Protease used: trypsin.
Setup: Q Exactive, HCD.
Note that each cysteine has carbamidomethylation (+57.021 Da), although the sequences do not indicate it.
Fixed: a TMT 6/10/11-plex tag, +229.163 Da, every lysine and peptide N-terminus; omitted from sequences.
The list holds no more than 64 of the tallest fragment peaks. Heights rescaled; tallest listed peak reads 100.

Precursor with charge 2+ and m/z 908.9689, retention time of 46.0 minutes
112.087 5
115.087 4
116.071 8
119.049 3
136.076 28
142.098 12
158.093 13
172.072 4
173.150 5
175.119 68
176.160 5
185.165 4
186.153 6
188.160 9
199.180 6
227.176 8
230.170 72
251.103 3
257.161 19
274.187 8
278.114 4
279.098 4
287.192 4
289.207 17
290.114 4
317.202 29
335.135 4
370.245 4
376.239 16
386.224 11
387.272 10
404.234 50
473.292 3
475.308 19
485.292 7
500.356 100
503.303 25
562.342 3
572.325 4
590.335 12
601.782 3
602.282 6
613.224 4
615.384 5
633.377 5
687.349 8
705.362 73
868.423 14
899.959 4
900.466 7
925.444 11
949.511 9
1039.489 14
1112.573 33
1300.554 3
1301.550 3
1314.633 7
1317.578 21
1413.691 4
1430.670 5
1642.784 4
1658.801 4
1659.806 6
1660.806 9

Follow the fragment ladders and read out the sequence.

The precursor ion (m/z 908.9689, charge 2+) has a neutral mass of 1815.923 Da.

In the y series, reading runs from the C-terminus and begins at water plus a proton (19.018):
y1 175.119: +156.101 = R
y2 274.187: +99.068 = V
y3 387.272: +113.085 = L/I
y4 500.356: +113.084 = L/I
y5 615.384: +115.028 = D
y? 949.511: +334.127 = unidentified residues
y? 1112.573: +163.062 = Y
y? 1314.633: +202.060 = a gap that fits A + M, or D + S (order open)
y? 1413.691: +99.058 = V
From the last y ion up to MH+: 403.24 = a gap consistent with S + S, after taking off the terminal +229.16

b series from the N-terminal end, starting value H+ (1.007):
b1 317.202: +316.195 = S with the terminal +229.16
b2 404.234: +87.032 = S
b3 503.303: +99.069 = V
b4 590.335: +87.032 = S
b5 705.362: +115.027 = D
b6 868.423: +163.061 = Y
b7 925.444: +57.021 = G
b8 1039.489: +114.045 = N
b10 1317.578: +278.089 = a gap that fits D + Y, or F + M, or M + M(+15.99) (order open)
b11 1430.670: +113.092 = L/I
From the last b ion up to MH+ less water: 368.25 = unidentified residues

Given the precursor mass, the b ion at 1039.489 and the y ion at 615.384 break bonds that are 163.06 apart: Y

Match = SSVSDYGNYDIIVR, mass (calc.) = 1815.921 Da. The steps do not tell L from I, so the letters chosen there are not shown by the ladders.

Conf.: high
Marked peaks: R-NH3 immonium (112.087), Y immonium (136.076), y1-NH3 (158.093), int(GN) (172.072), y1 (175.119), int(II-CO) (199.180), int(II) (227.176), intact tag (230.170), int(DY-CO) (251.103), y2-NH3 (257.161), y2 (274.187), int(NY) (278.114), int(DY) (279.098), a1 (289.207), b1 (317.202), int(YGN) (335.135), y3-NH3 (370.245), a2 (376.239), b2-H2O (386.224), y3 (387.272), b2 (404.234), a3 (475.308), b3-H2O (485.292), y4 (500.356), b3 (503.303), a4 (562.342), b4-H2O (572.325), b4 (590.335), y5 (615.384), b5-H2O (687.349), b5 (705.362), b6 (868.423), parent-H2O++ (899.959), parent-H2O++ iso1 (900.466), b7 (925.444), y8 (949.511), b8 (1039.489), y9 (1112.573), b10-NH3 (1300.554), b10-NH3 iso1 (1301.550), y11 (1314.633), b10 (1317.578), y12 (1413.691), b11 (1430.670)